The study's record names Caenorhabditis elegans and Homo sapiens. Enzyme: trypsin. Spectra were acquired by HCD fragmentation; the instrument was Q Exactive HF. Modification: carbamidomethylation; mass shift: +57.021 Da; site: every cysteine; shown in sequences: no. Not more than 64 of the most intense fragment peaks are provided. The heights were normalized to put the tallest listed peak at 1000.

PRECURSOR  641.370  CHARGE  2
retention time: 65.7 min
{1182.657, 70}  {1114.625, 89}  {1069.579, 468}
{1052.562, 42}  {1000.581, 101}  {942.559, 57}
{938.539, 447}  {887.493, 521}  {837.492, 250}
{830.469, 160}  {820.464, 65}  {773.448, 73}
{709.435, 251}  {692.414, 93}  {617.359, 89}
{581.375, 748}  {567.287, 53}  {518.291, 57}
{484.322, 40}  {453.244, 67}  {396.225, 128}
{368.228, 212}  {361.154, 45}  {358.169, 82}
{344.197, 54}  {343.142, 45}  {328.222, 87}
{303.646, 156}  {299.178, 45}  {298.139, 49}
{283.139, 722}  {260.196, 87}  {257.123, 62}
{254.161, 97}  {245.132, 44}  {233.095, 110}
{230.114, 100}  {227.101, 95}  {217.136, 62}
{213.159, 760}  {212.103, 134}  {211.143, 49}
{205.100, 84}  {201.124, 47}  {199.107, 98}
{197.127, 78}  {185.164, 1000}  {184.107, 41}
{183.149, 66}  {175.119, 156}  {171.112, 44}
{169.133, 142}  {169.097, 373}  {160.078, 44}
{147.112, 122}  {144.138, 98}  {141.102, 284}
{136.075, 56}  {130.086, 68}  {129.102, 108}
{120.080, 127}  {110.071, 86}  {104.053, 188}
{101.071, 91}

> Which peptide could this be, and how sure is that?
* VLMTQQPRPVL | confident

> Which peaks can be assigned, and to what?
101.07: imm(Q)
104.05: imm(M)
169.13: internal-PV-CO
185.16: a2
197.13: internal-PV
205.10: internal-MT-CO
212.10: internal-TQ-H2O
213.16: b2
217.14: internal-LM-CO
230.11: internal-TQ
233.10: internal-MT
245.13: internal-LM
254.16: internal-PR
257.12: internal-QQ
328.22: y3
343.14: internal-MTQ-H2O
344.20: b3
358.17: internal-TQQ
361.15: internal-MTQ
484.32: y4
581.38: y5
709.44: y6
820.46: y7-NH3
837.49: y7
938.54: y8
1052.56: y9-NH3
1069.58: y9
1182.66: y10